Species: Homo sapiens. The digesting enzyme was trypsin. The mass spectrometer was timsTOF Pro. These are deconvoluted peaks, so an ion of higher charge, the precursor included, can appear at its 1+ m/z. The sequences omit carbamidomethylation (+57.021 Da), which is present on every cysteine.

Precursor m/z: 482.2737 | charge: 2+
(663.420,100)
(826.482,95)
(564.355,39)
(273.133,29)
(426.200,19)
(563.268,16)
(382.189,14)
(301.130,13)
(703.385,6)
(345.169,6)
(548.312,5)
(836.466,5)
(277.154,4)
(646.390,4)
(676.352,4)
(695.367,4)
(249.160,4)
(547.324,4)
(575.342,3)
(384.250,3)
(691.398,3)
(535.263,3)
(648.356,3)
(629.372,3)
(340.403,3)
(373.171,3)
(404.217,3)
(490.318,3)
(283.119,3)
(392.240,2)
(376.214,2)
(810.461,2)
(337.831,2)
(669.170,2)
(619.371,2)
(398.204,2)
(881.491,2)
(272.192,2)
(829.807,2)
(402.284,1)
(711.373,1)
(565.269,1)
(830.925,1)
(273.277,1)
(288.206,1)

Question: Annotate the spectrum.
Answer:
288.206 → y2 +IR
564.355 → y4 +YI
663.420 → y5 +V
826.482 → y6 +Y
301.130 → b2 +HY
563.268 → b4 +VY
676.352 → b5 +I
547.324 → y4-17
646.390 → y5-17
283.119 → b2-18
382.189 → b3-18
273.133 → a2
648.356 → a5

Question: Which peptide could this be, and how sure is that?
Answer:
1. HYVYIIR (99%)

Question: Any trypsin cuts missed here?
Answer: No missed sites.

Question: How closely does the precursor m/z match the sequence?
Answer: Error -1.0 ppm vs. calculated m/z 482.2742.

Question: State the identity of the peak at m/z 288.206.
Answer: m/z 288.206 is y2: the last 2 residues (IR), charge 1+.

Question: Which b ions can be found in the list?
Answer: b2, b4 and b5.